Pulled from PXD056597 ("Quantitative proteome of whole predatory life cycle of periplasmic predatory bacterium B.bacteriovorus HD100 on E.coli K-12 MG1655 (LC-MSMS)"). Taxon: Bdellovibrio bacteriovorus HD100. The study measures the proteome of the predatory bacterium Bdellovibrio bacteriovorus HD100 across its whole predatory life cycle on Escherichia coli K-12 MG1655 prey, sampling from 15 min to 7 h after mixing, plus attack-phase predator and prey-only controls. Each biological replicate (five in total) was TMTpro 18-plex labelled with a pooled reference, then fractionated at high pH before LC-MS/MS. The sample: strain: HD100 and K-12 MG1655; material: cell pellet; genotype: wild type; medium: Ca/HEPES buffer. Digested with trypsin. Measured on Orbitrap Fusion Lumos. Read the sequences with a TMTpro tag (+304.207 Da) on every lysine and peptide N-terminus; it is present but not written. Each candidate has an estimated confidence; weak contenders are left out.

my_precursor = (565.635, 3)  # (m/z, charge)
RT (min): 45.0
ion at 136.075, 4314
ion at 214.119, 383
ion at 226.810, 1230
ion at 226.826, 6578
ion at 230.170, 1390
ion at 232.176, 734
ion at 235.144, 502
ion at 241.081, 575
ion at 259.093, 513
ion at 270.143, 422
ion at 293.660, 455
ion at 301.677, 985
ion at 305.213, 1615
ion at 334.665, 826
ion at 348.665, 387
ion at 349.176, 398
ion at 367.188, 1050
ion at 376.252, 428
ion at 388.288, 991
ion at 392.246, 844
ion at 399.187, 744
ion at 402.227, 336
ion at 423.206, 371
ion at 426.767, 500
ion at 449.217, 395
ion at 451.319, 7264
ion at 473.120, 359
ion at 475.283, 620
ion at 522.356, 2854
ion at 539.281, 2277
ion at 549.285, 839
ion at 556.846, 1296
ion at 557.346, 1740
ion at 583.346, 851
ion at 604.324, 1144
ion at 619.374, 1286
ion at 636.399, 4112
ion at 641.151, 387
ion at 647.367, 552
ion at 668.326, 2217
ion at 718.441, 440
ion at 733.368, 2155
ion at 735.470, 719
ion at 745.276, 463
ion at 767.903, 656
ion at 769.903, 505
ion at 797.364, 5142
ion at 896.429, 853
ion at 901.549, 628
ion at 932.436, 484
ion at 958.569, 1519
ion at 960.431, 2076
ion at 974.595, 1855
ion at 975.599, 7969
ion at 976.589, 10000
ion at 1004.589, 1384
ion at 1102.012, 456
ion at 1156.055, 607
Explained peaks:
- y1 +K, 451.319
- y2 +A, 522.356
- y3 +N, 636.399
- y4 +V, 735.470
- b1 +S, 392.246
- b2 +M(+15.99), 539.281
- b3 +E, 668.326
- b4 +E, 797.364
- b5 +Y, 960.431
- y3-NH3, 619.374
- y4-NH3, 718.441
- b2-CH4SO, 475.283
- b3-CH4SO, 604.324
- b4-CH4SO, 733.368
- b5-CH4SO, 896.429
- a5, 932.436
- imm Y, 136.075
- whole tag, 305.213
Candidate sequences: {"SM(+15.99)EEYVNAK": "99%"}
Mods: oxidation on M2
Chemical formula: C61[13C]14H121N13[15N]4O24S
Monoisotopic mass: 1693.8842 Da
Cleavages seen: 8 of 8
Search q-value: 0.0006
Protein match: UDP-N-acetylmuramoylalanine--D-glutamate ligase (murD, Q6MIF8)
Position in protein: 200-208
Species: Bdellovibrio bacteriovorus
Neutral mass: 1693.883 Da
Order taken from the database: none